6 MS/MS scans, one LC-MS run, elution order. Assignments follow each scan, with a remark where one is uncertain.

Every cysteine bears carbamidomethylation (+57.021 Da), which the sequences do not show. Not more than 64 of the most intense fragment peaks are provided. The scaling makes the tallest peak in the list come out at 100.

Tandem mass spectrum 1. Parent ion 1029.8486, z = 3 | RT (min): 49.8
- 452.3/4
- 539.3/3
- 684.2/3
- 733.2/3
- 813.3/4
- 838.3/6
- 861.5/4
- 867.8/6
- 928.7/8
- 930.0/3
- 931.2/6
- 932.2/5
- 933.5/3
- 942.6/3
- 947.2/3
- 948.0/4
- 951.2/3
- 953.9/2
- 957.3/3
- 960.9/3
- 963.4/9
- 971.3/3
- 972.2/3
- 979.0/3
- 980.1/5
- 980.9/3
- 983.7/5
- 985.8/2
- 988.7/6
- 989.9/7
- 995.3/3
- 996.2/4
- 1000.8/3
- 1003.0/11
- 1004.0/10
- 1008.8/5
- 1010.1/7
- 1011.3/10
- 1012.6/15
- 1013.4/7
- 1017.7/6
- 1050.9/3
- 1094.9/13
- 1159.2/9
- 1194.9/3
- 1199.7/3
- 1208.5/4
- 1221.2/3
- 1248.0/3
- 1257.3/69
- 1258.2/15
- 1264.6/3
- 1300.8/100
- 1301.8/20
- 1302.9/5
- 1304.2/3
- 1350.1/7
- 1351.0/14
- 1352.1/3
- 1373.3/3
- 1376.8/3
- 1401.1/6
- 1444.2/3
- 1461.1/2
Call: ISSTVSPVESSQTTAEVQKDPLGADVGEQK
Confidence: highly likely, 90%
Cleavages seen: 6 of 29
Assigned peaks:
- 452.3/4 ?
- 539.3/3 ?
- 684.2/3 ?
- 733.2/3 ?
- 813.3/4 ?
- 838.3/6 ?
- 861.5/4 ?
- 867.8/6 ?
- 928.7/8 ?
- 930.0/3 ?
- 931.2/6 ?
- 932.2/5 ?
- 933.5/3 ?
- 942.6/3 ?
- 947.2/3 ?
- 948.0/4 ?
- 951.2/3 ?
- 953.9/2 ?
- 957.3/3 ?
- 960.9/3 ?
- 963.4/9 y28+++
- 971.3/3 ?
- 972.2/3 ?
- 979.0/3 ?
- 980.1/5 ?
- 980.9/3 ?
- 983.7/5 ?
- 985.8/2 ?
- 988.7/6 ?
- 989.9/7 ?
- 995.3/3 ?
- 996.2/4 ?
- 1000.8/3 ?
- 1003.0/11 ?
- 1004.0/10 ?
- 1008.8/5 ?
- 1010.1/7 ?
- 1011.3/10 ?
- 1012.6/15 ?
- 1013.4/7 ?
- 1017.7/6 ?
- 1050.9/3 ?
- 1094.9/13 y21++
- 1159.2/9 y22++
- 1194.9/3 ?
- 1199.7/3 ?
- 1208.5/4 ?
- 1221.2/3 ?
- 1248.0/3 ?
- 1257.3/69 y24++
- 1258.2/15 ?
- 1264.6/3 b25++
- 1300.8/100 y25++
- 1301.8/20 ?
- 1302.9/5 ?
- 1304.2/3 ?
- 1350.1/7 ?
- 1351.0/14 ?
- 1352.1/3 ?
- 1373.3/3 ?
- 1376.8/3 ?
- 1401.1/6 ?
- 1444.2/3 y28++
- 1461.1/2 ?

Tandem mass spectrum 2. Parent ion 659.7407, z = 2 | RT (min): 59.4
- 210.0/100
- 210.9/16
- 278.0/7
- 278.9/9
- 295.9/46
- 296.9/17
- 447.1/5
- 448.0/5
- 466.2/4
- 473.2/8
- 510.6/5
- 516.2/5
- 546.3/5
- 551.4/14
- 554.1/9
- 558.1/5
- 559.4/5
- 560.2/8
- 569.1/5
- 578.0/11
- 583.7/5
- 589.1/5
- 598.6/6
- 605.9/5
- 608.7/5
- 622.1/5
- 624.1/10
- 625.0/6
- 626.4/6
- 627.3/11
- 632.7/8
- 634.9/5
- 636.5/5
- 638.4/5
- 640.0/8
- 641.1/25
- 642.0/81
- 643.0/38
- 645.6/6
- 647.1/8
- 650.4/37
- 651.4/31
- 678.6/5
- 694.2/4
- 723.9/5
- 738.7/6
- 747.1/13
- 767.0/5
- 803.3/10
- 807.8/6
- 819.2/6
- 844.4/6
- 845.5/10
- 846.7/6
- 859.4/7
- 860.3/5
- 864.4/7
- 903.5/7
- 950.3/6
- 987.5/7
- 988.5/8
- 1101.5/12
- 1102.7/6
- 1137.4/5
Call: EAPAM(ox)GGMGGM(ox)DY
Confidence: about even, 45%
Also possible: EAPAM(ox)GGM(ox)GGMDY, less likely, 25%; EAPAMGGM(ox)GGM(ox)DY, less likely, 20%
Assigned peaks (first sequence):
- 210.0/100 ?
- 210.9/16 ?
- 278.0/7 ?
- 278.9/9 ?
- 295.9/46 ?
- 296.9/17 ?
- 447.1/5 ?
- 448.0/5 ?
- 466.2/4 ?
- 473.2/8 ?
- 510.6/5 ?
- 516.2/5 b5+
- 546.3/5 ?
- 551.4/14 ?
- 554.1/9 ?
- 558.1/5 y5+
- 559.4/5 ?
- 560.2/8 ?
- 569.1/5 ?
- 578.0/11 ?
- 583.7/5 ?
- 589.1/5 ?
- 598.6/6 ?
- 605.9/5 ?
- 608.7/5 ?
- 622.1/5 ?
- 624.1/10 ?
- 625.0/6 ?
- 626.4/6 ?
- 627.3/11 ?
- 632.7/8 ?
- 634.9/5 ?
- 636.5/5 ?
- 638.4/5 ?
- 640.0/8 ?
- 641.1/25 ?
- 642.0/81 ?
- 643.0/38 ?
- 645.6/6 ?
- 647.1/8 ?
- 650.4/37 precursor-H2O++
- 651.4/31 ?
- 678.6/5 ?
- 694.2/4 ?
- 723.9/5 ?
- 738.7/6 ?
- 747.1/13 ?
- 767.0/5 ?
- 803.3/10 y8+
- 807.8/6 ?
- 819.2/6 ?
- 844.4/6 ?
- 845.5/10 ?
- 846.7/6 ?
- 859.4/7 ?
- 860.3/5 ?
- 864.4/7 ?
- 903.5/7 ?
- 950.3/6 y9+
- 987.5/7 ?
- 988.5/8 ?
- 1101.5/12 ?
- 1102.7/6 ?
- 1137.4/5 b12+

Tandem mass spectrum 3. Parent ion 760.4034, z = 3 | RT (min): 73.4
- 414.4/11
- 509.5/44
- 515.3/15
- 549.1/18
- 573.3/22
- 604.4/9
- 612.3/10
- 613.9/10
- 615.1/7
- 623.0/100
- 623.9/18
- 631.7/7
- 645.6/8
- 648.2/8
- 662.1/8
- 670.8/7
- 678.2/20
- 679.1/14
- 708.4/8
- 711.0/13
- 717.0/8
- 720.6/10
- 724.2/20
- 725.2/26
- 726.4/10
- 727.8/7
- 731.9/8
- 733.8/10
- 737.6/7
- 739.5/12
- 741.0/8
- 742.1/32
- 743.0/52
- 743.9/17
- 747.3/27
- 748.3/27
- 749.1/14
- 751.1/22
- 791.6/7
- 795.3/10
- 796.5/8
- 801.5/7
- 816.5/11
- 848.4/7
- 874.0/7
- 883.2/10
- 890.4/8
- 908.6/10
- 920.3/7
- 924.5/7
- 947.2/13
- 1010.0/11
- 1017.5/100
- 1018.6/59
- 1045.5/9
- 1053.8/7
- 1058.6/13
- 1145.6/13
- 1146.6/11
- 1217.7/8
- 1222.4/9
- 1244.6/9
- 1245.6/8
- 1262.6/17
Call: ATSDSSVVTTITVPELYTPGLK
Confidence: almost certain, 99%
Cleavages seen: 10 of 21
Assigned peaks:
- 414.4/11 ?
- 509.5/44 y9++
- 515.3/15 y5+
- 549.1/18 b6+
- 573.3/22 b12-H2O++
- 604.4/9 ?
- 612.3/10 ?
- 613.9/10 ?
- 615.1/7 ?
- 623.0/100 b13-H2O++
- 623.9/18 ?
- 631.7/7 b13++
- 645.6/8 ?
- 648.2/8 b7+
- 662.1/8 ?
- 670.8/7 ?
- 678.2/20 y6+
- 679.1/14 ?
- 708.4/8 ?
- 711.0/13 ?
- 717.0/8 ?
- 720.6/10 ?
- 724.2/20 ?
- 725.2/26 ?
- 726.4/10 ?
- 727.8/7 ?
- 731.9/8 ?
- 733.8/10 ?
- 737.6/7 ?
- 739.5/12 ?
- 741.0/8 ?
- 742.1/32 ?
- 743.0/52 ?
- 743.9/17 ?
- 747.3/27 b8+
- 748.3/27 ?
- 749.1/14 ?
- 751.1/22 ?
- 791.6/7 y7+
- 795.3/10 ?
- 796.5/8 ?
- 801.5/7 b16++
- 816.5/11 y15++
- 848.4/7 b9+
- 874.0/7 b17-H2O++
- 883.2/10 b17++
- 890.4/8 ?
- 908.6/10 ?
- 920.3/7 y8+
- 924.5/7 b18-H2O++
- 947.2/13 ?
- 1010.0/11 ?
- 1017.5/100 y9+
- 1018.6/59 y9+ M+1
- 1045.5/9 ?
- 1053.8/7 ?
- 1058.6/13 ?
- 1145.6/13 ?
- 1146.6/11 ?
- 1217.7/8 y11+
- 1222.4/9 ?
- 1244.6/9 ?
- 1245.6/8 ?
- 1262.6/17 b13+

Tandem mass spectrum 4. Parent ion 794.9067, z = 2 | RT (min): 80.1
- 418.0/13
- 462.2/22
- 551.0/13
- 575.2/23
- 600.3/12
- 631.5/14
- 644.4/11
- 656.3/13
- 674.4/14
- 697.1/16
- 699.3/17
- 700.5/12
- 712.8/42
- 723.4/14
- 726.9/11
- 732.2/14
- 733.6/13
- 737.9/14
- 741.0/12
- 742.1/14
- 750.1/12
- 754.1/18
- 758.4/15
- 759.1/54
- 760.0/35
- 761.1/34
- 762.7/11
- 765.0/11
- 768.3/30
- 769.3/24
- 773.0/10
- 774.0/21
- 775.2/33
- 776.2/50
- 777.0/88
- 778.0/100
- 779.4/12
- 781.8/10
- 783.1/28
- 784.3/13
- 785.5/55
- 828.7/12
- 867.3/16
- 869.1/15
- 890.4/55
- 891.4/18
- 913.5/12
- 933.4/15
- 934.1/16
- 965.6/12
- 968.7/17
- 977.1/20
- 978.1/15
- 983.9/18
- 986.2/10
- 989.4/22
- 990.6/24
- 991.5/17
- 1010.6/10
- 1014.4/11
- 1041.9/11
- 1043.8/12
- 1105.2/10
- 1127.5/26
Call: EDLELVESVLESAR
Confidence: highly likely, 90%
Cleavages seen: 5 of 13
Assigned peaks:
- 418.0/13 ?
- 462.2/22 y4+
- 551.0/13 ?
- 575.2/23 y5+
- 600.3/12 b5+
- 631.5/14 ?
- 644.4/11 ?
- 656.3/13 y6-H2O+
- 674.4/14 y6+
- 697.1/16 ?
- 699.3/17 b6+
- 700.5/12 ?
- 712.8/42 ?
- 723.4/14 ?
- 726.9/11 ?
- 732.2/14 ?
- 733.6/13 ?
- 737.9/14 ?
- 741.0/12 ?
- 742.1/14 ?
- 750.1/12 ?
- 754.1/18 ?
- 758.4/15 ?
- 759.1/54 ?
- 760.0/35 ?
- 761.1/34 ?
- 762.7/11 ?
- 765.0/11 ?
- 768.3/30 ?
- 769.3/24 ?
- 773.0/10 ?
- 774.0/21 ?
- 775.2/33 ?
- 776.2/50 ?
- 777.0/88 ?
- 778.0/100 ?
- 779.4/12 ?
- 781.8/10 ?
- 783.1/28 ?
- 784.3/13 ?
- 785.5/55 precursor-H2O++
- 828.7/12 ?
- 867.3/16 ?
- 869.1/15 ?
- 890.4/55 y8+
- 891.4/18 y8+ M+1
- 913.5/12 ?
- 933.4/15 ?
- 934.1/16 ?
- 965.6/12 ?
- 968.7/17 ?
- 977.1/20 ?
- 978.1/15 ?
- 983.9/18 ?
- 986.2/10 ?
- 989.4/22 y9+
- 990.6/24 ?
- 991.5/17 ?
- 1010.6/10 ?
- 1014.4/11 b9+
- 1041.9/11 ?
- 1043.8/12 ?
- 1105.2/10 ?
- 1127.5/26 b10+

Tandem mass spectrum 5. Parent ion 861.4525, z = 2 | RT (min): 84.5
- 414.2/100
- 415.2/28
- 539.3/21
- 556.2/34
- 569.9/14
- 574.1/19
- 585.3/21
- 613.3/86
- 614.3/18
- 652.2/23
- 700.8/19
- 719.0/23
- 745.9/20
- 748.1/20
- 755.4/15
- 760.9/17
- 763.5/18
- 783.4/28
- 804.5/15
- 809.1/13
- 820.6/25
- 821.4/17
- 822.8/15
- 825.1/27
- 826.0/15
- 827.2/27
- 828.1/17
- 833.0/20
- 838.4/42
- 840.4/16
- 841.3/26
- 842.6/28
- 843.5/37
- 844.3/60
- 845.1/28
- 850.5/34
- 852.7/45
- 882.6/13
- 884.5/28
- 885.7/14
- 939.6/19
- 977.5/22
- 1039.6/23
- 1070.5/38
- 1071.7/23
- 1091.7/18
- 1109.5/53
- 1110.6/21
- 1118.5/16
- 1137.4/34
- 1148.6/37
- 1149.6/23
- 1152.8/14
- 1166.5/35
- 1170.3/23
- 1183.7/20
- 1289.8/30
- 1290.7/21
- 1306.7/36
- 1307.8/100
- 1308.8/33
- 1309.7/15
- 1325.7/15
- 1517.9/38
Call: (pyro)-QEGVAALWTGIGPNVAR
Confidence: highly likely, 90%
Cleavages seen: 7 of 16
Assigned peaks:
- 414.2/100 ?
- 415.2/28 ?
- 539.3/21 b6+ or y5-NH3+
- 556.2/34 y5+
- 569.9/14 ?
- 574.1/19 ?
- 585.3/21 ?
- 613.3/86 y6+
- 614.3/18 y6+ M+1
- 652.2/23 b7+
- 700.8/19 ?
- 719.0/23 ?
- 745.9/20 ?
- 748.1/20 ?
- 755.4/15 ?
- 760.9/17 ?
- 763.5/18 ?
- 783.4/28 y8+
- 804.5/15 ?
- 809.1/13 ?
- 820.6/25 ?
- 821.4/17 ?
- 822.8/15 ?
- 825.1/27 ?
- 826.0/15 ?
- 827.2/27 ?
- 828.1/17 ?
- 833.0/20 ?
- 838.4/42 b8+
- 840.4/16 ?
- 841.3/26 ?
- 842.6/28 ?
- 843.5/37 ?
- 844.3/60 ?
- 845.1/28 ?
- 850.5/34 ?
- 852.7/45 precursor-H2O++
- 882.6/13 ?
- 884.5/28 y9+
- 885.7/14 ?
- 939.6/19 ?
- 977.5/22 ?
- 1039.6/23 ?
- 1070.5/38 y10+
- 1071.7/23 y10+ M+1
- 1091.7/18 ?
- 1109.5/53 b11+
- 1110.6/21 b11+ M+1
- 1118.5/16 ?
- 1137.4/34 ?
- 1148.6/37 b12-H2O+
- 1149.6/23 b12-H2O+ M+1
- 1152.8/14 ?
- 1166.5/35 b12+
- 1170.3/23 ?
- 1183.7/20 y11+
- 1289.8/30 ?
- 1290.7/21 ?
- 1306.7/36 ?
- 1307.8/100 ?
- 1308.8/33 ?
- 1309.7/15 ?
- 1325.7/15 y13+
- 1517.9/38 ?

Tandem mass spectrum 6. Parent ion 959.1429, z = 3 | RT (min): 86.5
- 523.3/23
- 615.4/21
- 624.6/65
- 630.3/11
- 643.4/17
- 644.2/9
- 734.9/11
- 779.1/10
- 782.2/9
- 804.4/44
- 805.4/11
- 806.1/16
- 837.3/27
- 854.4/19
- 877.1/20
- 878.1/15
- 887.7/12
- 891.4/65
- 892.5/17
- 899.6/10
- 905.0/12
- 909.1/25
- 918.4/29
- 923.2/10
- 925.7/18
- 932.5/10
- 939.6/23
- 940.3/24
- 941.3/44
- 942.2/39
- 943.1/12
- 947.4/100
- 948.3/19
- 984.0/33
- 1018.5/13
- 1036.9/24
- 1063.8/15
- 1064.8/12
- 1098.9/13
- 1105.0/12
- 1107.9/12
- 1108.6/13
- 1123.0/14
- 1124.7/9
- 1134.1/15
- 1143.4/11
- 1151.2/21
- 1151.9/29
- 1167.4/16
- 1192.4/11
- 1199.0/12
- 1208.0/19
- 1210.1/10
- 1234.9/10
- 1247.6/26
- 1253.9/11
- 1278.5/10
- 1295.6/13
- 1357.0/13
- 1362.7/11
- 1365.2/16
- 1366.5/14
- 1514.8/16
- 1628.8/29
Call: SLFLLSGGGNDFSAFDPSTASPQAYVVK
Confidence: highly likely, 90%
Cleavages seen: 10 of 27
Assigned peaks:
- 523.3/23 ?
- 615.4/21 ?
- 624.6/65 y12++
- 630.3/11 ?
- 643.4/17 b6-H2O+
- 644.2/9 b6-H2O+ M+1
- 734.9/11 ?
- 779.1/10 ?
- 782.2/9 ?
- 804.4/44 y7+
- 805.4/11 y7+ M+1
- 806.1/16 b16-H2O++
- 837.3/27 ?
- 854.4/19 ?
- 877.1/20 ?
- 878.1/15 ?
- 887.7/12 ?
- 891.4/65 y8+
- 892.5/17 y8+ M+1
- 899.6/10 ?
- 905.0/12 ?
- 909.1/25 ?
- 918.4/29 ?
- 923.2/10 ?
- 925.7/18 ?
- 932.5/10 ?
- 939.6/23 ?
- 940.3/24 ?
- 941.3/44 ?
- 942.2/39 ?
- 943.1/12 ?
- 947.4/100 ?
- 948.3/19 ?
- 984.0/33 b20-H2O++
- 1018.5/13 ?
- 1036.9/24 ?
- 1063.8/15 ?
- 1064.8/12 ?
- 1098.9/13 ?
- 1105.0/12 ?
- 1107.9/12 y22++
- 1108.6/13 ?
- 1123.0/14 ?
- 1124.7/9 ?
- 1134.1/15 ?
- 1143.4/11 ?
- 1151.2/21 ?
- 1151.9/29 y23++
- 1167.4/16 ?
- 1192.4/11 ?
- 1199.0/12 ?
- 1208.0/19 y24++
- 1210.1/10 ?
- 1234.9/10 ?
- 1247.6/26 y12+
- 1253.9/11 ?
- 1278.5/10 b13-NH3+
- 1295.6/13 b13+
- 1357.0/13 ?
- 1362.7/11 y13+
- 1365.2/16 b27++
- 1366.5/14 b14+
- 1514.8/16 ?
- 1628.8/29 b16+

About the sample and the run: Peptides were produced with trypsin as the protease. Fragmented by CID. Fragment tolerance: 0.5 m/z.